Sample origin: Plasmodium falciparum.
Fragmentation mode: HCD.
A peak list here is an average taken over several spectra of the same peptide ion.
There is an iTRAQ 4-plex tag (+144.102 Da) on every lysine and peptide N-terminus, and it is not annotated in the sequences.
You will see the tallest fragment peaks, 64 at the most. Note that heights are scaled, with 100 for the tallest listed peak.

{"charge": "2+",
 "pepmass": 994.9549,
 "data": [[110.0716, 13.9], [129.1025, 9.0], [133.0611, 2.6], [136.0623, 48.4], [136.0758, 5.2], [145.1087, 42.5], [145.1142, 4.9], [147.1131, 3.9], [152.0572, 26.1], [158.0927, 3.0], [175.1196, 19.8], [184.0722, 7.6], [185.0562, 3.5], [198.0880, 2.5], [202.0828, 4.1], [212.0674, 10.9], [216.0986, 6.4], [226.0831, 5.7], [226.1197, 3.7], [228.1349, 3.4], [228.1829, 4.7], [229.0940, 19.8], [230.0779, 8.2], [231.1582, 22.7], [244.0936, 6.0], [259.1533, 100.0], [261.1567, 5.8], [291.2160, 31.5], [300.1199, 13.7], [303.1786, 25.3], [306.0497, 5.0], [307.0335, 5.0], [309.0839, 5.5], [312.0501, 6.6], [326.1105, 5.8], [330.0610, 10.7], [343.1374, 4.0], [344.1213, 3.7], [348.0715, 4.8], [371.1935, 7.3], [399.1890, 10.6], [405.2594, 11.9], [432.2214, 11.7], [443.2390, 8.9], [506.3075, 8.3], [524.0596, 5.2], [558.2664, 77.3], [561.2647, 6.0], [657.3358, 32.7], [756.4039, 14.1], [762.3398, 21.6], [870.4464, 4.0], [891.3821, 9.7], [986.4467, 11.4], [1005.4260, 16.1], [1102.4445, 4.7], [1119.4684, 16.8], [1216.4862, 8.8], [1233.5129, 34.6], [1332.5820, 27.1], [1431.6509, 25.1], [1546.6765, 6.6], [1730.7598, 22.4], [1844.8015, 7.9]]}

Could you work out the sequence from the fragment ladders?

Given a precursor m/z of 994.9549 and a charge of 2+, the neutral mass equals 1987.895 Da.

y series, reading in from the C-terminus, initial value water plus a proton (19.018):
y1 175.1196: +156.1018 = R
y2 303.1786: +128.0590 = Q
y3 432.2214: +129.0428 = E
y4 561.2647: +129.0433 = E
y6 762.3398: +201.0751 = a gap that fits N + S (order open)
y7 891.3821: +129.0423 = E
y8 1005.4260: +114.0439 = N
y9 1119.4684: +114.0424 = N
y10 1233.5129: +114.0445 = N
y11 1332.5820: +99.0691 = V
y12 1431.6509: +99.0689 = V
y13 1546.6765: +115.0256 = D
y15 1730.7598: +184.0833 = a gap that fits P + S (order open)
Interval from the last y ion to the full peptide (MH+): 258.14 = N with the terminal +144.10

b ladder as read from the N-terminus, with a proton (1.007) as the base:
b1 259.1533: +258.1460 = N with the terminal +144.10
b3 443.2390: +184.0857 = a gap that fits P + S (order open)
b4 558.2664: +115.0274 = D
b5 657.3358: +99.0694 = V
b6 756.4039: +99.0681 = V
b7 870.4464: +114.0425 = N

Together the steps give N{184.0857}DVVNNNE{201.0751}EEQR, with each open stretch written as its mass.

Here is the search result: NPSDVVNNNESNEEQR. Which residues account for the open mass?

PS accounts for the 184.0857 gap (calc. 184.085).
SN accounts for the 201.0751 gap (calc. 201.075).
Total: 1987.895 Da calculated, 1987.895 Da from the precursor.

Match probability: 99%
Marked peaks: y1 (175.1196) | y2 (303.1786) | y3 (432.2214) | y4 (561.2647) | y6 (762.3398) | y7 (891.3821) | y8 (1005.4260) | y9 (1119.4684) | y10 (1233.5129) | y11 (1332.5820) | y12 (1431.6509) | y13 (1546.6765) | y15 (1730.7598) | b1 (259.1533) | b3 (443.2390) | b4 (558.2664) | b5 (657.3358) | b6 (756.4039) | b7 (870.4464) | y1-NH3 (158.0927) | y9-NH3 (1102.4445) | y10-NH3 (1216.4862) | a1 (231.1582) | precursor-NH3^2 (986.4467) | int(SN-H2O) (184.0722) | int(SN) (202.0828) | int(NE-CO) (216.0986) | int(NE-H2O) (226.0831) | int(NN) (229.0940) | int(NE) (244.0936) | int(PSD) (300.1199) | int(NNN) (343.1374) | int(PSDV) (399.1890) | cleaved tag (145.1087)